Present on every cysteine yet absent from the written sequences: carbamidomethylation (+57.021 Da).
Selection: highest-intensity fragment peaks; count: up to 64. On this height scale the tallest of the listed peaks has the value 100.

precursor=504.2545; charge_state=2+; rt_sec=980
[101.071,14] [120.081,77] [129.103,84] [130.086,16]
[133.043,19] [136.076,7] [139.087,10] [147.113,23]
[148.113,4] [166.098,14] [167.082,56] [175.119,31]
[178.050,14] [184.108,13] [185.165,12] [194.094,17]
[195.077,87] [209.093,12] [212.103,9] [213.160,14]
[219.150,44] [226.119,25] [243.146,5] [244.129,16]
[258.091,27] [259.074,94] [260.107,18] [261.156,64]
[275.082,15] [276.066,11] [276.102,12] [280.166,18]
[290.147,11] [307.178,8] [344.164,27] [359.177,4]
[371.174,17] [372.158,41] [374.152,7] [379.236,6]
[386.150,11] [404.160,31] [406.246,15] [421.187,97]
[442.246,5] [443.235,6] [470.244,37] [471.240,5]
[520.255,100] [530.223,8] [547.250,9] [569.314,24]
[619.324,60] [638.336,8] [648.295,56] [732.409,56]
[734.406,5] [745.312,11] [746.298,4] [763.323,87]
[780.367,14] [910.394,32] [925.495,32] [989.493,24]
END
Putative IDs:
#1 QM(ox)IVVCNK 99%
PTMs: oxidation on M2 | Formula: C41H74N12O13S2 | Precursor error: +0.5 ppm | Share of listed intensity explained: 53% | Residues whose order the peaks leave open: Q1-M2
Peaks accounted for: 101.07 a1, 129.10 y1-H2O, 130.09 y1-NH3, 133.04 imm(C(cam)), 147.11 y1, 185.17 int IV-CO, 212.10 b2-CH4SO, 213.16 int IV, 243.15 y2-H2O, 244.13 y2-NH3, 258.09 b2-H2O, 259.07 b2-NH3, 260.11 int VC, 261.16 y2, 275.08 int CN, 276.10 b2, 359.18 int VVC, 371.17 b3-H2O, 372.16 b3-NH3, 374.15 int VCN, 404.16 y3-NH3, 421.19 y3, 470.24 b4-H2O, 520.26 y4, 569.31 b5-H2O, 619.32 y5, 732.41 y6

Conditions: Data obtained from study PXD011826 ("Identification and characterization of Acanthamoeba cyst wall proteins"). Source species: Acanthamoeba castellanii str. Neff. Experimental condition: strain: Neff; material: purified mature cyst walls. Proteins were subjected to digestion with trypsin.